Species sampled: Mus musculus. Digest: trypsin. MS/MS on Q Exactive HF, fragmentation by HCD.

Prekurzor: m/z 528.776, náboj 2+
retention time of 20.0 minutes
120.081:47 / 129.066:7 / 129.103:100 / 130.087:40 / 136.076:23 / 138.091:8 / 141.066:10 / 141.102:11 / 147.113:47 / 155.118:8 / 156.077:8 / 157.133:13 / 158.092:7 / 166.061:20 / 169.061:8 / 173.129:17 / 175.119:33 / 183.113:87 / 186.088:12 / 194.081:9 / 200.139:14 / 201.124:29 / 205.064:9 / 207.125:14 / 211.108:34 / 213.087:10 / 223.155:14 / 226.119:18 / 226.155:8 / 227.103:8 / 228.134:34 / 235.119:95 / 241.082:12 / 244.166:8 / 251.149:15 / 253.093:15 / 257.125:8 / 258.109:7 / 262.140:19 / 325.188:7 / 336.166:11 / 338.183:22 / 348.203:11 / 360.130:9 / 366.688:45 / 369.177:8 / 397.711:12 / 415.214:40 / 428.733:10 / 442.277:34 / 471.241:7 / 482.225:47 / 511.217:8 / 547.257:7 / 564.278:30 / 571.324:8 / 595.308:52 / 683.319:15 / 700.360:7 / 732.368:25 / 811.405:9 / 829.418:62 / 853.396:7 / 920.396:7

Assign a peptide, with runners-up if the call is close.
LNPHIGYDK
Conf.: 99%

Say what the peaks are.
129.103 y1-H2O, 130.087 y1-NH3, 136.076 imm. Y, 147.113 y1, 200.139 a2, 211.108 b2-NH3, 228.134 b2, 262.140 y2, 325.188 b3, 348.203 internal-PHI, 366.688 y6++, 415.214 y7++, 482.225 y4, 595.308 y5, 683.319 internal-PHIGYD, 732.368 y6, 811.405 y7-H2O, 829.418 y7

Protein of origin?
Fumarate hydratase, mitochondrial (Fh, P97807), residues 456 to 464 (not unique: other genes encoding it, 1).